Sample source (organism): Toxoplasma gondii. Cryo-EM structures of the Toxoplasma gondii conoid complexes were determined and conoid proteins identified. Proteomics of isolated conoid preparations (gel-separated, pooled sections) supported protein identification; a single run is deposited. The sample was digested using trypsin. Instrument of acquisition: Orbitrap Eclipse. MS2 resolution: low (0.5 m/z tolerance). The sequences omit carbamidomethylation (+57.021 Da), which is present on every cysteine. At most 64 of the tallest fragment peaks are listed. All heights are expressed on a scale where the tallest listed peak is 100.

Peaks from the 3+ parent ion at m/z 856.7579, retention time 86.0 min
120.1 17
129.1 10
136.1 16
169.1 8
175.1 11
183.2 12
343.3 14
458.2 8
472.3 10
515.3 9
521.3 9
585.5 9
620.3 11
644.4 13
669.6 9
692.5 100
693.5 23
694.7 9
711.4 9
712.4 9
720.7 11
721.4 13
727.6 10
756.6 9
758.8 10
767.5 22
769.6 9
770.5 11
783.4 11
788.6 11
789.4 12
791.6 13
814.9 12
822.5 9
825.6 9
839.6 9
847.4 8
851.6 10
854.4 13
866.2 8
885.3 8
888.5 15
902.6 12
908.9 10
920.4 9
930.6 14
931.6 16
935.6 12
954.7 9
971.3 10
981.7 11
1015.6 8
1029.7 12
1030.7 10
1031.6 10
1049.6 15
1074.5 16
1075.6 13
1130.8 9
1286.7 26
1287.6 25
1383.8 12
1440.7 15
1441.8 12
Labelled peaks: 175.1 [y1 +R], 343.3 [y3 +PA], 472.3 [y4 +E], 888.5 [y8], 1074.5 [y10 +GE], 1286.7 [y12 +PD], 1383.8 [y13 +P], 692.5 [y13++], 1440.7 [y14 +G], 770.5 [y15++ +V], 930.6 [b9], 1029.7 [b10 +V], 767.5 [b8 or b16-H2O++], 120.1 [imm(F)], 136.1 [imm(Y)], 1075.6 [y10 13C], 1287.6 [y12 13C], 1441.8 [y14 13C]
Candidates:
#1 FPAPIAAVYVVGPPDGEGETEEPAR, good, 90%
Modifications: none; Elemental formula: C116H174N28O38; Monoisotopic mass: 2567.2544 Da; Precursor error: -1.0 ppm; Matched intensity: 42%; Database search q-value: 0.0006; From protein: non-specific serine/threonine protein kinase (TGME49_229630, S8F350); Location: 2252-2276; Taxon: Toxoplasma gondii; Observed mass: 2567.252 Da; Order not shown by the fragments: F1-Y9, P14-D15, G16-E17, G18-E21, P23-A24